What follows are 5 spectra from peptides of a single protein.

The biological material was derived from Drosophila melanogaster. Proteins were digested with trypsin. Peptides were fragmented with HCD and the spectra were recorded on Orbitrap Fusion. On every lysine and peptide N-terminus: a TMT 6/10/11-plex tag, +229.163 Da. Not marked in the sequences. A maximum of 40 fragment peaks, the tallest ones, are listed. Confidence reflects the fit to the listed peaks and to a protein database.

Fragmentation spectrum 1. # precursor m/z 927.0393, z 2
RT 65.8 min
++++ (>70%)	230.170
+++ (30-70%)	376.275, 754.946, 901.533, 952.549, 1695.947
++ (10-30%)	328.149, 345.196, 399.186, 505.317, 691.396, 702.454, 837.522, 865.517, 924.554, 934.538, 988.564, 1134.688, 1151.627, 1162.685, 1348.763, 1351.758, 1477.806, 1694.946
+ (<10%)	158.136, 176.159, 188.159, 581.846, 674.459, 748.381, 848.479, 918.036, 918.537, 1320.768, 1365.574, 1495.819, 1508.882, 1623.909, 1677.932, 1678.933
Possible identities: {"DKYSPLWEK": "very strong, 99%"}
Interpreted peaks: 230.17 intact tag, 345.20 b1, 376.28 y1, 505.32 y2, 581.85 b6²⁺, 674.46 a2, 691.40 y3, 702.45 b2, 754.95 y8²⁺, 837.52 a3, 865.52 b3, 901.53 y5, 918.04 p-H2O²⁺, 918.54 p-H2O²⁺ 13C, 924.55 a4, 934.54 b4-H2O, 952.55 b4, 988.56 y6, 1134.69 a6, 1151.63 y7, 1162.69 b6, 1320.77 a7, 1348.76 b7, 1477.81 b8, 1508.88 y8

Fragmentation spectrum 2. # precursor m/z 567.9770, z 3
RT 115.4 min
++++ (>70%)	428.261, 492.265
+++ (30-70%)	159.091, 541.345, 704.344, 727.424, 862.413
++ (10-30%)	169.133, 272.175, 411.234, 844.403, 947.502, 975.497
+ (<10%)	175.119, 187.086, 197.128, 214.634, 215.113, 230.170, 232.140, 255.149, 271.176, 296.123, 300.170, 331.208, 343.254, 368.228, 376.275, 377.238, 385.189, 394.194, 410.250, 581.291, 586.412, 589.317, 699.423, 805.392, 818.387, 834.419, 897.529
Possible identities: {"FDPDTGIWLPVGR": "very strong, 99%"}
Interpreted peaks: 159.09 immonium W, 169.13 int PV-CO, 175.12 y1, 197.13 int PV, 214.63 y4²⁺, 215.11 y2-NH3, 230.17 intact tag, 232.14 y2, 271.18 y5²⁺, 272.18 int IW-CO, 300.17 int IW, 331.21 y3, 377.24 b1, 410.25 y4-H2O, 411.23 y4-NH3, 428.26 y4, 492.27 b2, 541.35 y5, 589.32 b3, 704.34 b4, 727.42 y6, 805.39 b5, 834.42 a6, 844.40 b6-H2O, 862.41 b6, 897.53 y8, 947.50 a7, 975.50 b7

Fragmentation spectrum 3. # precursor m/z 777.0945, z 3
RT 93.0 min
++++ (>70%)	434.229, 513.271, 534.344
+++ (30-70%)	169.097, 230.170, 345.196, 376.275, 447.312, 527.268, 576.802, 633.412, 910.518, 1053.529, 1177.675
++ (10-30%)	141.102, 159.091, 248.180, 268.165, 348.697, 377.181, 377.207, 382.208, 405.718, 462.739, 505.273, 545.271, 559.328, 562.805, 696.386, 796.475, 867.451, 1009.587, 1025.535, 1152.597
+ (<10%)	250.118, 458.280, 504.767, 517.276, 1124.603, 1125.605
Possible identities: {"DLTHGGGWVPAVNYVSAK": "very strong, 99%"}
Interpreted peaks: 141.10 int PA-CO, 159.09 immonium W, 169.10 int PA, 230.17 intact tag, 268.17 int VPA, 345.20 b1, 348.70 b4²⁺, 376.28 y1, 377.18 int VNY, 377.21 b5²⁺, 382.21 int PAVN, 405.72 b6²⁺, 434.23 b7²⁺, 447.31 y2, 458.28 b2, 527.27 b8²⁺, 534.34 y3, 545.27 int PAVNY, 559.33 b3, 576.80 b9²⁺, 633.41 y4, 696.39 b4, 796.48 y5, 867.45 b7, 910.52 y6, 1009.59 y7, 1025.54 a8, 1053.53 b8, 1124.60 a9, 1125.61 a9 13C, 1152.60 b9, 1177.68 y9

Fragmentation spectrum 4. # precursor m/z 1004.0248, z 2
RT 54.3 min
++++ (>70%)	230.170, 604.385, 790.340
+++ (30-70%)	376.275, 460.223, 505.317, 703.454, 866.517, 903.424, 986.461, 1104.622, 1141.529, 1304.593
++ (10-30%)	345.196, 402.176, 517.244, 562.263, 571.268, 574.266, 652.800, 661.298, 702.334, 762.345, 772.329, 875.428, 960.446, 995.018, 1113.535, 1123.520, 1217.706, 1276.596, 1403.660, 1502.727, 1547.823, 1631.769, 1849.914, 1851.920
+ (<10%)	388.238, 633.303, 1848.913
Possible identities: {"DDGGSEITHYVVEK": "very strong, 99%"}
Interpreted peaks: 230.17 intact tag, 345.20 b1, 376.28 y1, 402.18 int THY, 460.22 b2, 505.32 y2, 517.24 b3, 562.26 b9-H2O²⁺, 571.27 b9²⁺, 574.27 b4, 604.39 y3, 633.30 a5, 652.80 b10²⁺, 661.30 b5, 702.33 b11²⁺, 703.45 y4, 762.35 a6, 772.33 b6-H2O, 790.34 b6, 866.52 y5, 875.43 a7, 903.42 b7, 986.46 b8-H2O, 995.02 p-H2O²⁺, 1104.62 y7, 1113.54 a9, 1123.52 b9-H2O, 1141.53 b9, 1217.71 y8, 1276.60 a10, 1304.59 b10, 1403.66 b11, 1502.73 b12, 1547.82 y12, 1631.77 b13

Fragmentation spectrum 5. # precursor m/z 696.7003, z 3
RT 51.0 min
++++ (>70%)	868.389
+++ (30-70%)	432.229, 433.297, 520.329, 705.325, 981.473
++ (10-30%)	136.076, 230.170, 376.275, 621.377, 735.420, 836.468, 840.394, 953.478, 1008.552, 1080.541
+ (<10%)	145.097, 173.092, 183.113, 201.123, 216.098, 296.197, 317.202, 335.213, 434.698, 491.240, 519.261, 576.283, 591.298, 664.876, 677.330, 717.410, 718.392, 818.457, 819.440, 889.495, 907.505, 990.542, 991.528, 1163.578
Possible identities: {"SDSGEYLVTATNTSGK": "very strong, 99%"}
Interpreted peaks: 136.08 immonium Y, 145.10 int TA-CO, 173.09 int TA, 183.11 int VT-H2O, 201.12 int VT, 216.10 int TN, 230.17 intact tag, 317.20 b1, 376.28 y1, 432.23 b2, 433.30 y2, 519.26 b3, 520.33 y3, 576.28 b4, 591.30 y15³⁺, 621.38 y4, 677.33 a5, 705.33 b5, 717.41 y5-H2O, 718.39 y5-NH3, 735.42 y5, 818.46 y6-H2O, 819.44 y6-NH3, 836.47 y6, 840.39 a6, 868.39 b6, 889.50 y7-H2O, 907.51 y7, 953.48 a7, 981.47 b7, 990.54 y8-H2O, 991.53 y8-NH3, 1008.55 y8, 1080.54 b8, 1163.58 b9-H2O

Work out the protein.
Bent, isoform F (bt, D1YSG0).